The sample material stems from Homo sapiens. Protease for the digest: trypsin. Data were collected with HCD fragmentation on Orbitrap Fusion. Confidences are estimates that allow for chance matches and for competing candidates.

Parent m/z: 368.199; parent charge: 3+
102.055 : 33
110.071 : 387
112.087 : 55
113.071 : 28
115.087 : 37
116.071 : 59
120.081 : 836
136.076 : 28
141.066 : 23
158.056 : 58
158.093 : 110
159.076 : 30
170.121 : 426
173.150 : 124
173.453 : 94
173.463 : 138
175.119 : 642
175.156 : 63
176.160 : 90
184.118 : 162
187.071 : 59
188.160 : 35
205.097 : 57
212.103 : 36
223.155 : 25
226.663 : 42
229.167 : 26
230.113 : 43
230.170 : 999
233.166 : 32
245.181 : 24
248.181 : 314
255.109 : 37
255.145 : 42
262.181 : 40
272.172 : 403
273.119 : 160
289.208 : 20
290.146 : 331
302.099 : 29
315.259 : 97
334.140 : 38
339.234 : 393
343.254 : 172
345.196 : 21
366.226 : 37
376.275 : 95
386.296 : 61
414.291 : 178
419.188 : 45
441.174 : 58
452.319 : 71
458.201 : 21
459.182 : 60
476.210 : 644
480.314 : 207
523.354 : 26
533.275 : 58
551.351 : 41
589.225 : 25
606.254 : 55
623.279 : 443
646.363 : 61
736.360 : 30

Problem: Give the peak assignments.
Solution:
| m/z | ion |
|---|---|
| 102.055 | immonium E |
| 110.071 | immonium H |
| 112.087 | immonium R-NH3 |
| 120.081 | immonium F |
| 158.093 | y1-NH3 |
| 159.076 | int. GE-CO |
| 175.119 | y1 |
| 184.118 | b1++ |
| 187.071 | int. GE |
| 205.097 | int. FG |
| 230.170 | intact tag |
| 273.119 | y2-NH3 |
| 290.146 | y2 |
| 302.099 | int. GED |
| 334.140 | int. FGE |
| 339.234 | a1 |
| 419.188 | y3 |
| 452.319 | a2 |
| 458.201 | y4-H2O |
| 459.182 | y4-NH3 |
| 476.210 | y4 |
| 480.314 | b2 |
| 606.254 | y5-NH3 |
| 623.279 | y5 |
| 736.360 | y6 |

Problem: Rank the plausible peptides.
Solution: [+229.1629]-HIFGEDR (very high)

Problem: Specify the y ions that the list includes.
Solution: y1, y2, y3, y4, y5 and y6.

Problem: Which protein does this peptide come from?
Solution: Centriole and centriolar satellite protein OFD1 (OFD1, O75665), residues 690 to 696.

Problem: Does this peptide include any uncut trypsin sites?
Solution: None were missed.

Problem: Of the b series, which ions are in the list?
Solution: b1 and b2.